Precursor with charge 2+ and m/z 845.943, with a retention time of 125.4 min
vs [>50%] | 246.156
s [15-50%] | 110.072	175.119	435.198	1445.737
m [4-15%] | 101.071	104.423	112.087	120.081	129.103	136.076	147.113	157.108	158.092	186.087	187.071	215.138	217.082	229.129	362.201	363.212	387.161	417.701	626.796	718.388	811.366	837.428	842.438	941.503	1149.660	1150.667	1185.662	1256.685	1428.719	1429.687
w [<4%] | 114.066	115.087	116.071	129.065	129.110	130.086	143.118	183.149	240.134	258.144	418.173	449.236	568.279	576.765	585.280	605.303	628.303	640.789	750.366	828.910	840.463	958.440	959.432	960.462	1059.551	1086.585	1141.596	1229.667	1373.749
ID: RYDAVINQVGITDAR (prob. 99%)
Elemental formula: C72H119N23O24
Calculated monoisotopic mass: 1689.8798 Da
Protein match: ABC transporter, phosphonate, periplasmic substrate-binding protein (L490_2302, A0ABR4REC7)
Protein positions: 94-108
Fragment assignments:
175.119 y1 +R
246.156 y2 +A
1086.585 y10
1185.662 y11 +V
1256.685 y12 +A
435.198 b3 +RYD
605.303 b5 +AV
718.388 b6 +I
1059.551 b9 +NQV
1229.667 b11 +GI
1445.737 b13 +TD
157.108 y1-H2O
158.092 y1-NH3
229.129 y2-NH3
842.438 y8-NH3
418.173 b3-NH3
1428.719 b13-NH3
837.428 precursor-NH3++
187.071 internal DA
215.138 internal IT
217.082 internal TD
101.071 imm Q
112.087 imm R-NH3
136.076 imm Y
Apparently also in the isolation window: RDDIQTLVAETSSQK [z=2] - y1 147.113, y3 362.201, b3 387.161, y4 449.236, b5 628.303, y7 750.366, b8 941.503

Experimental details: Sample source (organism): Bordetella bronchiseptica. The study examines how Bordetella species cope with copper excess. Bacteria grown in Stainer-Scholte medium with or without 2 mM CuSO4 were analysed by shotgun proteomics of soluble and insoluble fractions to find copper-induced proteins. Protein digestion was performed with trypsin. The instrument in this experiment was Q Exactive.